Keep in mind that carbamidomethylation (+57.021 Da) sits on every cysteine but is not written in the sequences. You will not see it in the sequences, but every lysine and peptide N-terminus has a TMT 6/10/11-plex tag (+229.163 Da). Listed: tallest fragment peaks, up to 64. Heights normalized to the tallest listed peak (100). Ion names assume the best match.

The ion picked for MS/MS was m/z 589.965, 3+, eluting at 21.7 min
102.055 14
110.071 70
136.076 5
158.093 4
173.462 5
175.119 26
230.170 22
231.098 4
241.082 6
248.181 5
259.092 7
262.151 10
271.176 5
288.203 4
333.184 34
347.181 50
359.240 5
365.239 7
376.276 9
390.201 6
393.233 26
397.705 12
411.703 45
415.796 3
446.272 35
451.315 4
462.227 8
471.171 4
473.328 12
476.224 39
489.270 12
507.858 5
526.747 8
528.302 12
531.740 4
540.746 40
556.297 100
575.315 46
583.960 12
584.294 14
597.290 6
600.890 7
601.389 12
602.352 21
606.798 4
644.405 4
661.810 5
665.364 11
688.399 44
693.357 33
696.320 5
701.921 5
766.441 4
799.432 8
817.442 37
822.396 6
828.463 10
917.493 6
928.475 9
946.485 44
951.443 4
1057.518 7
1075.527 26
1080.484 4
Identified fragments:
y1 +R: 175.119
y2 +L: 288.203
y3 +A: 359.240
y4 +S: 446.272
y5 +E: 575.315
y6 +L: 688.399
y7 +E: 817.442
y8 +E: 946.485
y9 +E: 1075.527
y10^2+ +H: 606.798
b1 +Y: 393.233
b2 +Y: 556.297
b3 +H: 693.357
b3^2+: 347.181
b4 +E: 822.396
b4^2+: 411.703
b5 +E: 951.443
b5^2+: 476.224
b6 +E: 1080.484
b6^2+: 540.746
b7^2+ +L: 597.290
b8^2+ +E: 661.810
y1-17: 158.093
y2-17: 271.176
y7-18: 799.432
y8-18: 928.475
y9-18: 1057.518
b6-18^2+: 531.740
b9-18^2+: 696.320
a1: 365.239
a2: 528.302
a3: 665.364
parent-18^3+: 583.960
EE-28 internal: 231.098
EE-18 internal: 241.082
EE internal: 259.092
E immonium: 102.055
H immonium: 110.071
Y immonium: 136.076
intact tag: 230.170
parent-18^3+ iso1: 584.294
Best match: YYHEEELESALR
Confidence: firm, 99%
Share of listed intensity explained: 81%
Bonds covered: 11 of 11
From protein: Carboxypeptidase D (CPD, O75976)
Residues: 58-69

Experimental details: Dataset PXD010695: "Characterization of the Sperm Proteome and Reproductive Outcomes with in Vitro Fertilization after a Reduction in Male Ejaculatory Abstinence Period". The material is from Homo sapiens. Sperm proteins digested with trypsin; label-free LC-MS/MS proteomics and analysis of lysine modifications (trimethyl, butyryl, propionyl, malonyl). Sample conditions: material: sperm from semen; clinical group: normal. The peptides come from proteins digested with trypsin. Instrument used: Orbitrap Fusion. Fragmentation used: HCD.